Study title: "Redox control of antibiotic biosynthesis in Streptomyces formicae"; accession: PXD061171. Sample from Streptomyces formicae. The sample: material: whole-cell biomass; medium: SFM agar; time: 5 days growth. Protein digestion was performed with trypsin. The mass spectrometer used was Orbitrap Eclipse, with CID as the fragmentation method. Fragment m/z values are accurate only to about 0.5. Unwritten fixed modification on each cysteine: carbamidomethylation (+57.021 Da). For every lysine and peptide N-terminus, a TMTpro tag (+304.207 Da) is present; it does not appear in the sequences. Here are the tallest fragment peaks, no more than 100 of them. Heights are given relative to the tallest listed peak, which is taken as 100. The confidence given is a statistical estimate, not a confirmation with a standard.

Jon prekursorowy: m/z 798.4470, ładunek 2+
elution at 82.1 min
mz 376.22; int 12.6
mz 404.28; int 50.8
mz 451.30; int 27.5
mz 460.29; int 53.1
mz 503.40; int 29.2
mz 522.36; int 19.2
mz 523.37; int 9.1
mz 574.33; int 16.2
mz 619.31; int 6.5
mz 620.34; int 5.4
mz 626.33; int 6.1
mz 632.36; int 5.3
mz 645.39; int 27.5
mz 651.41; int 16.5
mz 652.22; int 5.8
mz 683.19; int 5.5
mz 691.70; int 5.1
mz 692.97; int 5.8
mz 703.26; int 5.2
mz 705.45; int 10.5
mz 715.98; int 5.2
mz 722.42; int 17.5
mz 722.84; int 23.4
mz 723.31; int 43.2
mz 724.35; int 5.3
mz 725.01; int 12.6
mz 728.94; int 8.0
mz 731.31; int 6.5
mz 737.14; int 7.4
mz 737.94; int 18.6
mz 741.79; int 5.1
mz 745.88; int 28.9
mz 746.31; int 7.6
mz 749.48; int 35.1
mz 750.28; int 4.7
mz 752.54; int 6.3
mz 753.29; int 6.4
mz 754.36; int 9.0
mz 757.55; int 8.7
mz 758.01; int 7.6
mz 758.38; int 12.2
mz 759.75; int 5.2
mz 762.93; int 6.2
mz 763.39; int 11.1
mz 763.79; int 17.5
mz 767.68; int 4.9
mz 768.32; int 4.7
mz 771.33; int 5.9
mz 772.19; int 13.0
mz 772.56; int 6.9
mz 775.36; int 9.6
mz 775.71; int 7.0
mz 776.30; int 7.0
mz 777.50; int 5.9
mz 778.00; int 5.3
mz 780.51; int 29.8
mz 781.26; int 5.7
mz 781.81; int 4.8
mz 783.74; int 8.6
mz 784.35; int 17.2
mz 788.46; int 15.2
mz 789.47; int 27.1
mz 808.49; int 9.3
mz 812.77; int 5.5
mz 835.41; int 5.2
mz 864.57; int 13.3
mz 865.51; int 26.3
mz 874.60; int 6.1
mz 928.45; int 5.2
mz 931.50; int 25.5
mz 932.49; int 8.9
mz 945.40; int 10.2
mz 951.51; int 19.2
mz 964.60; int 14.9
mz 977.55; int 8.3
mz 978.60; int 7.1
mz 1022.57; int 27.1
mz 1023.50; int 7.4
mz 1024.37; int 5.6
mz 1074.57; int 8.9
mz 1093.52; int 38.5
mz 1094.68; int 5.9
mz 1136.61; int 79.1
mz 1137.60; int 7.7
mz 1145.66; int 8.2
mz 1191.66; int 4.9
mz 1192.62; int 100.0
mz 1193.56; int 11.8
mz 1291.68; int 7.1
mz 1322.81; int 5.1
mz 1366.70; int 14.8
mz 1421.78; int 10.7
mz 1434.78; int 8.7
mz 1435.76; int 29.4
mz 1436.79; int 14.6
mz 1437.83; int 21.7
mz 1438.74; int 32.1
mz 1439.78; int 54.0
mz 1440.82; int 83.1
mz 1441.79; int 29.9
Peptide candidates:
1) VVAAYGVGDWVR | 0.99
Molecular formula: C68[13C]7H115N17[15N]2O19
Mass error: +0.1 ppm
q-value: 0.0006
Source protein: Nitroreductase family deazaflavin-dependent oxidoreductase (KY5_7323, A0A291QKW9)
Taxon: Streptomyces formicae
Measured neutral mass: 1594.879 Da
Cleavage: one end was not made by the enzyme
Fragment assignments: 460.29 -> y3; 632.36 -> y5; 731.31 -> y6; 788.46 -> y7; 951.51 -> y8; 1022.57 -> y9; 1093.52 -> y10; 1192.62 -> y11; 404.28 -> b1; 503.40 -> b2; 574.33 -> b3; 645.39 -> b4; 808.49 -> b5; 865.51 -> b6; 964.60 -> b7; 1136.61 -> b9; 1322.81 -> b10; 1421.78 -> b11; 771.33 -> y7-NH3; 376.22 -> a1; 780.51 -> a5; 789.47 -> precursor-H2O 2+; 1023.50 -> y9 M+1; 1094.68 -> y10 M+1; 1137.60 -> b9 M+1; 1193.56 -> y11 M+1